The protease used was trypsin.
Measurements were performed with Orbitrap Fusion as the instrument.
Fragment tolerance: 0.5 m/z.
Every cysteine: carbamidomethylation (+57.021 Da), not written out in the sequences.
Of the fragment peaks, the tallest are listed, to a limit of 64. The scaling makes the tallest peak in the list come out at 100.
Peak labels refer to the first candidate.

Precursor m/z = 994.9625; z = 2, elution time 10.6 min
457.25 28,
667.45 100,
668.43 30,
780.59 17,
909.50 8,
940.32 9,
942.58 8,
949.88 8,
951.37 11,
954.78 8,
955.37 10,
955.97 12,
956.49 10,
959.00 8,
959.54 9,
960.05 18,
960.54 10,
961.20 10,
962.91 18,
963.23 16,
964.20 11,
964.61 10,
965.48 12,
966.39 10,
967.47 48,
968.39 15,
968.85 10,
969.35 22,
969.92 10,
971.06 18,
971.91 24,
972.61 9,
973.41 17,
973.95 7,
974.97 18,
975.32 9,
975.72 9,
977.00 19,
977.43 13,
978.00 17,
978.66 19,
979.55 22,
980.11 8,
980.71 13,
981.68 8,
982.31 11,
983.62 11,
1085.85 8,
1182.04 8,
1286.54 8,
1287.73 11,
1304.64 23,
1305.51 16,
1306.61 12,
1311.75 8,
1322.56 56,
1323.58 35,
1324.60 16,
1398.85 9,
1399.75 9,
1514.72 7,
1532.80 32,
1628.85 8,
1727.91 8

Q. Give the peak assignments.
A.
y4+: 457.25
y6+: 667.45
y7+: 780.59
y8+: 909.50
y12+: 1311.75
y13+: 1398.85
y15+: 1628.85
y16+: 1727.91
b9+: 951.37
b12+: 1322.56
b14+: 1532.80
b12-H2O+: 1304.64
b14-H2O+: 1514.72
y6+ isotope: 668.43
b12+ isotope: 1323.58
y13+ isotope: 1399.75

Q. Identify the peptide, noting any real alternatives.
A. NM[Oxidation]VDDSGTDEEIPLPNVK (very high)

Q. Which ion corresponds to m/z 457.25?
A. The signal at m/z 457.25 corresponds to y4+, namely the last 4 residues (PNVK), charge 1+.

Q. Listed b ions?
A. b9, b12 and b14.